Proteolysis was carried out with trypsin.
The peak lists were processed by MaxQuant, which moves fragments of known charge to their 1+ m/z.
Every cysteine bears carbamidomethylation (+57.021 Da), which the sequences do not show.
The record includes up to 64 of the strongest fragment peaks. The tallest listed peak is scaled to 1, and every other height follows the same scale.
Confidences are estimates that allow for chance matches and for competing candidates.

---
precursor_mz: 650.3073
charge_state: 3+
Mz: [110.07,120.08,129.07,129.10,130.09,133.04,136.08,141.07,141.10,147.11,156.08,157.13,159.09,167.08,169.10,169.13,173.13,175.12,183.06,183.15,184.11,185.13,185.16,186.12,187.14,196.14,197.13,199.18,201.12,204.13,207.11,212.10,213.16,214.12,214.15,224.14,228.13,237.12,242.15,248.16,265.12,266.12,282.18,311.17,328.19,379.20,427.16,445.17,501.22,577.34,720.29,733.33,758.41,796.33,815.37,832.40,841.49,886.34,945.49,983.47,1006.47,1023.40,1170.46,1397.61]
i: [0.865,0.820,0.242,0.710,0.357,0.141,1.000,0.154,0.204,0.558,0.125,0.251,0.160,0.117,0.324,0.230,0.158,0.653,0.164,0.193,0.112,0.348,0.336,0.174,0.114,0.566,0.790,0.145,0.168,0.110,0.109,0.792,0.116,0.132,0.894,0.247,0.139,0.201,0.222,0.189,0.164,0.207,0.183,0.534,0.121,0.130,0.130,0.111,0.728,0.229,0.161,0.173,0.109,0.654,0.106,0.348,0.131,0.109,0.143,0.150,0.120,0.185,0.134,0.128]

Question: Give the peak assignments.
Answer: [(110.07, "imm. H"), (120.08, "imm. F"), (129.10, "y1-H2O"), (130.09, "y1-NH3"), (133.04, "imm. C(cam)"), (147.11, "y1"), (214.15, "a2"), (224.14, "b2-H2O"), (242.15, "b2"), (248.16, "y2"), (311.17, "PNV internal"), (379.20, "y3"), (886.34, "y7"), (1023.40, "y8"), (1170.46, "y9"), (1397.61, "y11")]

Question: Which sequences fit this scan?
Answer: QLPNVVQFHCSMEMTK
Probability: 99%
Other possibilities: none in contention

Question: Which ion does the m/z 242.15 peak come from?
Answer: m/z 242.15 represents b2, namely the first 2 residues (QL), charge 1+.

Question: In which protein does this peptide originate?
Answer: Large ribosomal subunit protein uL23m (LOC118274092, A0A2H1WAQ1, Spodoptera frugiperda), residues 34 to 49.

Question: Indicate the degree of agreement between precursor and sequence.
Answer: With a calculated m/z of 650.3074, the error comes to -0.2 ppm.